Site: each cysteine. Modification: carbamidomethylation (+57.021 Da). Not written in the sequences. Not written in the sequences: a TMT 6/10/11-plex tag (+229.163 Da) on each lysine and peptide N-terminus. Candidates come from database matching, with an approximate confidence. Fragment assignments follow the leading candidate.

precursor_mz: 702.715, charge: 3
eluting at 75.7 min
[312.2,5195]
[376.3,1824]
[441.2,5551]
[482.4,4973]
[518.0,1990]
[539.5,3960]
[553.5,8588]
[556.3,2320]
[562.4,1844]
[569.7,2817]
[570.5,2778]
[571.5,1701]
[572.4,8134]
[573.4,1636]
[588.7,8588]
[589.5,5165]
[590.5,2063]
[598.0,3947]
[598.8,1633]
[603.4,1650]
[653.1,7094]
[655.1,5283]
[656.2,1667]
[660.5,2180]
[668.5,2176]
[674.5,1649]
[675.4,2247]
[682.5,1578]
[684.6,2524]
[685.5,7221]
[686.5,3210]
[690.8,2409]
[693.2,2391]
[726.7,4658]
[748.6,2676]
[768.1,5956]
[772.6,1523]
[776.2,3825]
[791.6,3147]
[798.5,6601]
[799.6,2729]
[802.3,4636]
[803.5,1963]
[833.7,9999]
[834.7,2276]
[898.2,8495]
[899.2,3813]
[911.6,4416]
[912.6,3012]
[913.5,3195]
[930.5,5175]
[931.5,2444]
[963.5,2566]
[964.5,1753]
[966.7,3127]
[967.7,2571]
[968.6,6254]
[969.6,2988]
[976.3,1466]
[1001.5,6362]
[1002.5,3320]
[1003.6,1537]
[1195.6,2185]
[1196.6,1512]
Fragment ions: y2 +HR (312.2); y3 +E (441.2); y4 +D (556.3); y6 +FV (802.3); y7 +Q (930.5); y8 +A (1001.5); y9++ +H (569.7); y10 +G (1195.6); y13++ +LIL (768.1); b4 (572.4); b5 +L (685.5); b6 +I (798.5); b7 +L (911.6); b8 +G (968.6); b9++ +H (553.5); b10++ +A (588.7); b11++ +Q (653.1); b12++ +F (726.7); b13++ +V (776.2); b14++ +D (833.7); b15++ +E (898.2); b16++ +H (966.7); y11++ or y5 (655.1); b4 M+1 (573.4); b5 M+1 (686.5); b6 M+1 (799.6); y6 M+1 (803.5); b7 M+1 (912.6); y7 M+1 (931.5); b8 M+1 (969.6); y8 M+1 (1002.5); y10 M+1 (1196.6)
Suggested sequence: AGVDLILGHAQFVDEHR - 0.99
Modified residues: only the fixed ones
Chemical formula: C91[13C]4H149N26[15N]O27
Theoretical neutral mass: 2105.1221 Da
Share of listed intensity explained: 66%
Cleavages seen: 13 of 16
Measured neutral mass: 2105.123 Da

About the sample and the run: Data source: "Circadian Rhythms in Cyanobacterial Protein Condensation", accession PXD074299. In terms of species, the sample is from Synechococcus elongatus PCC 7942 = FACHB-805. Experimental condition: strain: PCC 7942; time: dawn; extract: soluble supernatant fraction. The protein sample was treated with trypsin for digestion. Measured on Orbitrap Fusion Lumos (CID). Fragments were measured at unit resolution, so match them within 0.5 m/z.